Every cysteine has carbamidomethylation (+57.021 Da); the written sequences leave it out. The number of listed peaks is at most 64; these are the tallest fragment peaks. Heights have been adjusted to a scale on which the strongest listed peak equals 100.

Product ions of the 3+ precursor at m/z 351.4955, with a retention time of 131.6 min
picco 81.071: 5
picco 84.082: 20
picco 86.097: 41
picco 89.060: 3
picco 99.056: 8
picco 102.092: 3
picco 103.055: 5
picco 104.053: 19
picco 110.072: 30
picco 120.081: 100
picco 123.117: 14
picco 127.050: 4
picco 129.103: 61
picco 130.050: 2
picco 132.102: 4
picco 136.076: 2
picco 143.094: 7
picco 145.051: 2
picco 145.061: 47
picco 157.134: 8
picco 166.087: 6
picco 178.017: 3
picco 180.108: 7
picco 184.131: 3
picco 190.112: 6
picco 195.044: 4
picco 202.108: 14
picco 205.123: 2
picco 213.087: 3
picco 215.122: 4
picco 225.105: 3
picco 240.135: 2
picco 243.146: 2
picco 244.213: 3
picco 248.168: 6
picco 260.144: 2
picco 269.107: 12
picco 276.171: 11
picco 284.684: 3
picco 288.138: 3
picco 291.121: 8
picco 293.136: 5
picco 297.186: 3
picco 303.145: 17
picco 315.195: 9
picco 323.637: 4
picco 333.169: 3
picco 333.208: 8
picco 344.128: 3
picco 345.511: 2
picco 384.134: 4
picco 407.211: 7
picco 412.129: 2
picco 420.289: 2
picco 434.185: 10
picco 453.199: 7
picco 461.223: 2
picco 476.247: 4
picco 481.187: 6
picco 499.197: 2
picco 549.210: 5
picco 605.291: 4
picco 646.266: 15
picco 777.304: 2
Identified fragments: 166.09 = y1, 303.15 = y2, 434.19 = y3, 549.21 = y4, 646.27 = y5, 323.64 = y5^2, 777.30 = y6, 453.20 = y7^2, 276.17 = b2, 407.21 = b3, 344.13 = int. MPD, 384.13 = int. DMH, 481.19 = int. PDMH, 84.08 = imm. K-NH3, 104.05 = imm. M, 110.07 = imm. H, 120.08 = imm. F
Assignment: FKMPDMHF
Assignment confidence: 0.99
PTMs: none; Monoisotopic mass: 1051.4619 Da; Bonds covered: 7 of 7; Protein: Neuroblast differentiation-associated protein AHNAK (AHNAK, Q09666)

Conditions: Derived from Homo sapiens. Fragmentation: HCD.